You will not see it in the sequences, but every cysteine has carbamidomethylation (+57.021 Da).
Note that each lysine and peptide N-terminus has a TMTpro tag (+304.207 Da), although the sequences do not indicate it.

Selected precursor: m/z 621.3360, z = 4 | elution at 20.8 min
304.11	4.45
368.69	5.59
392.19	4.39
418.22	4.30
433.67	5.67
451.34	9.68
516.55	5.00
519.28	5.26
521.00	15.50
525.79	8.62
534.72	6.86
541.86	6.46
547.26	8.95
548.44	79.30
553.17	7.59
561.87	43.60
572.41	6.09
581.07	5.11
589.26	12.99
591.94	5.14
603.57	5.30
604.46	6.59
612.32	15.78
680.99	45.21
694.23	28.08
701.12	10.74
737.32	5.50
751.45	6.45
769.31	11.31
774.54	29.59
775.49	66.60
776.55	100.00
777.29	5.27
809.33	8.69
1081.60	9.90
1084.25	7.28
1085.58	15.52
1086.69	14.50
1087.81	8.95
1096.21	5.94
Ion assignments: 368.69 y3++, 392.19 b1, 451.34 y1, 541.86 b4++, 561.87 y6++, 589.26 y2-H2O, 680.99 b6++, 701.12 y8++, 809.33 b8++
Likeliest peptide: SKEEYDQEEERK - very strong
Molecular formula: C88[13C]21H175N21[15N]6O37
Precursor mass error: -0.8 ppm
Matched intensity: 22%
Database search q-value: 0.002
Protein: Cilia- and flagella-associated protein 36 (CFAP36, Q96G28)
Order not fixed by the main ion series: K2-E4, Y5-D6, Q7-E8, E10-R11

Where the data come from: Biological source: Homo sapiens. Experimental condition: strain: HEK293T; material: cell lysate, soluble fraction after heating; treatment: thermal gradient 42-62 °C (PISA); fraction: 2. Proteins were digested with trypsin. The peptide ions were fragmented by CID; the mass spectrometer was Orbitrap Eclipse. Fragments were measured at unit resolution, so match them within 0.5 m/z.